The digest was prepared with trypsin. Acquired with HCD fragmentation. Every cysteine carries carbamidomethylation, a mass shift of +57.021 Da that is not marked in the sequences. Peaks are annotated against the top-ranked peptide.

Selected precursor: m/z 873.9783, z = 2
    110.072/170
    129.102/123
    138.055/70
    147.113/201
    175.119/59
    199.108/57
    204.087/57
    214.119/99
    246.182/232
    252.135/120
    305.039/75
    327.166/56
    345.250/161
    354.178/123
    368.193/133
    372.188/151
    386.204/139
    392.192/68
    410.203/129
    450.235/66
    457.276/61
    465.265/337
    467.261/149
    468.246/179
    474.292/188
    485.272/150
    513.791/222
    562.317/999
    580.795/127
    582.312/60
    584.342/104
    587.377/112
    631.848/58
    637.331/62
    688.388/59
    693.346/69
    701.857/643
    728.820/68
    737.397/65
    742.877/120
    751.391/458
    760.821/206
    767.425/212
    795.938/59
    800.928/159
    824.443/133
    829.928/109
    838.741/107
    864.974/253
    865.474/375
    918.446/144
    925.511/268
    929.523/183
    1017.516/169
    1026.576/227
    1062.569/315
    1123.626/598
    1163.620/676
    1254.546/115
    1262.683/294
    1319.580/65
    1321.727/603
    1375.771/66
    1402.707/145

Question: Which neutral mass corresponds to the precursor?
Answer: Neutral mass = 2 × (m/z − 1.00728) = 1745.942 Da.

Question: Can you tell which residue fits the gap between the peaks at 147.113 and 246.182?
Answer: With a residue mass of 99.068, valine (V) matches the gap of 99.069.

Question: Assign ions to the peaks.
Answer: [(1163.62, "y10"), (701.86, "b13++"), (751.39, "b14++"), (865.47, "parent-NH3++"), (1062.57, "y9"), (1262.68, "y11"), (925.51, "y8"), (864.97, "parent-H2O++"), (246.18, "y2"), (767.43, "y14++"), (147.11, "y1"), (474.29, "y4"), (468.25, "b5-NH3"), (110.07, "H immonium"), (345.25, "y3"), (800.93, "b15++"), (372.19, "b4"), (485.27, "b5"), (467.26, "b5-H2O"), (1402.71, "b13"), (386.20, "internal NGTL"), (824.44, "y15++"), (580.80, "b11++"), (129.10, "y1-H2O"), (354.18, "b4-H2O"), (742.88, "b14-NH3++"), (587.38, "y5"), (584.34, "b6"), (214.12, "b2"), (693.35, "b13-NH3++"), (1375.77, "y12"), (637.33, "b12++"), (457.28, "a5"), (582.31, "y10++"), (688.39, "y12++"), (631.85, "y11++")]

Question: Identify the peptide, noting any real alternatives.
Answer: VNGTLVTHSNHLEVVK
Assignment confidence: very high, 99%

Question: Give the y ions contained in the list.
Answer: y1, y2, y3, y4, y5, y8, y9, y10, y11, y12, y14 and y15.

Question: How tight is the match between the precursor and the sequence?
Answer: The error is -0.2 ppm, given a calculated m/z of 873.9785.

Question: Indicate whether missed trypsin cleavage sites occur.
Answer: Zero missed sites.

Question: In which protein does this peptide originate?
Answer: Rho guanine nucleotide exchange factor 12 (ARHGEF12, Q9NZN5), residues 117 to 132.